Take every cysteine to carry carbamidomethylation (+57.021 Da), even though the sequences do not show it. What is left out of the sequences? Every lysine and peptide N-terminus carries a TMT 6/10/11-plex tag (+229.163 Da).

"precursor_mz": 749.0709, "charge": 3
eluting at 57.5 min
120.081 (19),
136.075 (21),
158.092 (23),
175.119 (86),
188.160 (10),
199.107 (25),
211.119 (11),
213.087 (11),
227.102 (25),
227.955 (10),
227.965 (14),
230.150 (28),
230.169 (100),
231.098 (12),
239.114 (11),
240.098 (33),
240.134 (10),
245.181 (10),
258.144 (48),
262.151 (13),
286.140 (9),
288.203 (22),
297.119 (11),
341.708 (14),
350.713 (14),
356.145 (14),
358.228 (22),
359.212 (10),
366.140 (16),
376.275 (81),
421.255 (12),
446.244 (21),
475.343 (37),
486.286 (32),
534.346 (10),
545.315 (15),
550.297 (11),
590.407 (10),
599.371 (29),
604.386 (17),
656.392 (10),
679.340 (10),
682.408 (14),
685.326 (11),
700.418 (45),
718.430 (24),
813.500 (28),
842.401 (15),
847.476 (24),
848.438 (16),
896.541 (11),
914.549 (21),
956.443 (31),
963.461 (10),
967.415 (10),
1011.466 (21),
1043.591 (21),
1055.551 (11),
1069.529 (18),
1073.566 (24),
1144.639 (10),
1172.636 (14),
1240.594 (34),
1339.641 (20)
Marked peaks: y1 +K 376.275 | y2 +V 475.343 | y3 +E 604.386 | y4 +N 718.430 | y5 +E 847.476 | y7 +PE 1073.566 | b1 +Q 358.228 | b2 +Q 486.286 | b3 +L 599.371 | b4 +T 700.418 | b5 +L 813.500 | b6 +T 914.549 | b7 +E 1043.591 | b8 +E 1172.636 | y4-H2O 2+ 350.713 | y7-H2O 1055.551 | b4-H2O 682.408 | b6-H2O 896.541 | a8 1144.639 | internal EEP 356.145 | whole tag 230.169
Match: QQLTLTEEPEENEVK
Probability: 99%
Modifications: only the fixed ones; Formula: C91[13C]8H163N21[15N]2O35; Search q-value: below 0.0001; Protein match: Protein slender lobes (sle, Q8INM3); Protein positions: 92-106; Measured neutral mass: 2244.191 Da

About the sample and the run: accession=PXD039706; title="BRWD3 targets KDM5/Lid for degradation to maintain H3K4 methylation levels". The sample derives from Drosophila melanogaster. Conditions of this sample: material: embryos; time: 18-24 h after egg laying; extract: anti-HA immunoprecipitation; mixed conditions: BRWD3-HA IP and Oregon-R control IP, 3 replicates each. The proteins underwent trypsin digestion. These are HCD spectra acquired on Orbitrap Fusion.